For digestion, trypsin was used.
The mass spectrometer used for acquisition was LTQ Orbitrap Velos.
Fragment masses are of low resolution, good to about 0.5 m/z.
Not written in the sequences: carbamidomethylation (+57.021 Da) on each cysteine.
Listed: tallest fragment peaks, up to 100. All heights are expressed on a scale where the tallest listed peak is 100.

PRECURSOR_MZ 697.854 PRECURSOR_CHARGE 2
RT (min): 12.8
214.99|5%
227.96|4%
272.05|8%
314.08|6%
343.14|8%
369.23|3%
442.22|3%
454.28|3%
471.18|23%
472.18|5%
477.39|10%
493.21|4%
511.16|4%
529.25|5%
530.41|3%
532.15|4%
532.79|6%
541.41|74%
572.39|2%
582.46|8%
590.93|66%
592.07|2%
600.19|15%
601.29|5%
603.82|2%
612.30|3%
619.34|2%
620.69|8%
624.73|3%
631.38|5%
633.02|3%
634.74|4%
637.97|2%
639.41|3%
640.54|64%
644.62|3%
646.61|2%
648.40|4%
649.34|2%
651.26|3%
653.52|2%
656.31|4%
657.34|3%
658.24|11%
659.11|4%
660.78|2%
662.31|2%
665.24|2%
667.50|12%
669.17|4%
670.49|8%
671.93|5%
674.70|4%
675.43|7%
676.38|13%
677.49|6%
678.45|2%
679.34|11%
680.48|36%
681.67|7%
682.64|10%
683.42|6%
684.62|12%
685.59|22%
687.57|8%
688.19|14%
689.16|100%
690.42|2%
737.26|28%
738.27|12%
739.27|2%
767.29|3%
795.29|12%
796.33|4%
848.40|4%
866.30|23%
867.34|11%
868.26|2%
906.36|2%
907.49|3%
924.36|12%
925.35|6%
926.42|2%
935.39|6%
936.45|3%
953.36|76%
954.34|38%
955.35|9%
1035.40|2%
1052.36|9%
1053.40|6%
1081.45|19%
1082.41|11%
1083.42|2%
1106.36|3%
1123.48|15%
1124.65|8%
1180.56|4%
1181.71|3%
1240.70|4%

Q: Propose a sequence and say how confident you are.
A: DVVKSEHEQAPR - very high

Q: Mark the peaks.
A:
m/z 272.05: y2
m/z 343.14: y3
m/z 471.18: y4
m/z 600.19: y5
m/z 737.26: y6
m/z 866.30: y7
m/z 953.36: y8
m/z 477.39: y8(2+)
m/z 1081.45: y9
m/z 541.41: y9(2+)
m/z 1180.56: y10
m/z 590.93: y10(2+)
m/z 640.54: y11(2+)
m/z 214.99: b2
m/z 314.08: b3
m/z 442.22: b4
m/z 529.25: b5
m/z 658.24: b6
m/z 795.29: b7
m/z 924.36: b8
m/z 1052.36: b9
m/z 1123.48: b10
m/z 848.40: y7-18
m/z 935.39: y8-18
m/z 511.16: b5-18
m/z 906.36: b8-18
m/z 1035.40: b9-17
m/z 1106.36: b10-17
m/z 767.29: a7
m/z 689.16: prec-18(2+)
m/z 472.18: y4 13C
m/z 601.29: y5 13C
m/z 659.11: b6 13C
m/z 738.27: y6 13C
m/z 796.33: b7 13C
m/z 867.34: y7 13C
m/z 925.35: b8 13C
m/z 936.45: y8-18 13C
m/z 954.34: y8 13C
m/z 1053.40: b9 13C
m/z 1082.41: y9 13C
m/z 1124.65: b10 13C
m/z 1181.71: y10 13C

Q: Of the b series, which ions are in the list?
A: b2, b3, b4, b5, b6, b7, b8, b9 and b10.

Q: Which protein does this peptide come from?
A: META domain-containing protein (FXE67_18690, A0A5C9ST03), residues 49 to 60; the same sequence is also encoded elsewhere (other genes: 1).

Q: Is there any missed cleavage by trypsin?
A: Yes, 1: after K4.

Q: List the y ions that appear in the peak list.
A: y2, y3, y4, y5, y6, y7, y8, y9, y10 and y11.